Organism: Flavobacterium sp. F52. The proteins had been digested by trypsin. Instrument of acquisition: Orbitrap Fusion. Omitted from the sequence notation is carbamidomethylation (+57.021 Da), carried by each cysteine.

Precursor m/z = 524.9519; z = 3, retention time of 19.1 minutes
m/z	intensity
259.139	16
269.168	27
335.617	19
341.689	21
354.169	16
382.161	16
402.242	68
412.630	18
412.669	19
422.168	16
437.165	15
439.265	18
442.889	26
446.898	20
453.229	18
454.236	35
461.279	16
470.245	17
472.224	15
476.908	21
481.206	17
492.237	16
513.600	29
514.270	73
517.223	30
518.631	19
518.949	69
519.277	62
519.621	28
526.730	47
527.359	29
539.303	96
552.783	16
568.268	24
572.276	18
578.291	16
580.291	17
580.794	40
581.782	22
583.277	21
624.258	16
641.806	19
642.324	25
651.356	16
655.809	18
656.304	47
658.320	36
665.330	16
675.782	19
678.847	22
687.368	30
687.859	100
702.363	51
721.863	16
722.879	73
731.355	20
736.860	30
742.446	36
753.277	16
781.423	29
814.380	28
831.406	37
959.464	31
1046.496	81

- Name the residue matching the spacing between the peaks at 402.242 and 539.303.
  The difference is 137.061, which corresponds to histidine (H), residue mass 137.059.

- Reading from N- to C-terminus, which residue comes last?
  Residue: arginine (R).

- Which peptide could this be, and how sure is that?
  KATLISQEYHLNR, 99%

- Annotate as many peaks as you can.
  402.242 y3 | 518.949 parent-H2O+++ | 519.277 parent-NH3+++ | 527.359 b5 | 539.303 y4 | 580.291 y9++ | 678.847 y11-NH3++ | 687.368 y11++ | 702.363 y5 | 722.879 y12++ | 742.446 b7 | 814.380 y6-NH3 | 831.406 y6 | 959.464 y7 | 1046.496 y8

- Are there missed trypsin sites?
  1 skipped, after K1.

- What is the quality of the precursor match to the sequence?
  Calculated m/z 524.9546 implies an error of -5.2 ppm.

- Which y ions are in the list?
  y3, y4, y5, y6, y7, y8, y9, y11 and y12.

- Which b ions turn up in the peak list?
  b5 and b7.